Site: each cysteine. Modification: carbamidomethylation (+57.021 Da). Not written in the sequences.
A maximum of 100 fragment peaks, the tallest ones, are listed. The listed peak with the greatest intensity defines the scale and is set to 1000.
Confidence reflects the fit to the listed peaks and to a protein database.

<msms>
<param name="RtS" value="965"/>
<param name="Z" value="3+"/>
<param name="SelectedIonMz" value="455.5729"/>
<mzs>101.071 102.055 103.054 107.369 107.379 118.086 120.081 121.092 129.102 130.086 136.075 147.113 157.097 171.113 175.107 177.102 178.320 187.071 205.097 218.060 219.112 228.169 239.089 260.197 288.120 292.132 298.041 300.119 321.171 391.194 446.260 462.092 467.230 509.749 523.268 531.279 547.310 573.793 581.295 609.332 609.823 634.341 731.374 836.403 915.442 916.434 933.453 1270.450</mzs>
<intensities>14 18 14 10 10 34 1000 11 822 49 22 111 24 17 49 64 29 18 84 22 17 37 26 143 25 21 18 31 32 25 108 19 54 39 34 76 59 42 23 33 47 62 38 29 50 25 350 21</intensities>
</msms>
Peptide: FGVKPSDSTGELK
Confidence: 99%
Not ruled out: none close
PTMs: none
Theoretical neutral mass: 1363.6983 Da
Precursor mass error: -1.1 ppm
Share of listed intensity explained: 84%
Bond coverage: 9 of 12
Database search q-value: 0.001
Source protein: Nuclear pore complex protein Nup153 (nup153.S, A0A1L8FSD4)
Taxon: Xenopus laevis
Order taken from the database: F1-G2, S6-D7, G10-E11
Explained peaks:
147.11  y_1 +K
260.20  y_2 +L
446.26  y_4 +GE
547.31  y_5 +T
634.34  y_6 +S
836.40  y_8 +SD
933.45  y_9 +P
467.23  y_9^2
531.28  y_10^2 +K
205.10  b_2 +FG
731.37  b_7
129.10  y_1-H2O
130.09  y_1-NH3
915.44  y_9-H2O
916.43  y_9-NH3
177.10  a_2
157.10  GV internal
187.07  GE internal
228.17  VK internal
288.12  TGE internal
300.12  PSD internal
102.06  imm(E)
120.08  imm(F)

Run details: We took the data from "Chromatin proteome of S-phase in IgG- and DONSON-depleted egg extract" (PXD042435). Source species: Xenopus laevis. The sample: material: egg extract replicating chromatin; fraction: band 04. Protease for the digest: trypsin. Mass spectrometer used: Orbitrap Fusion Lumos.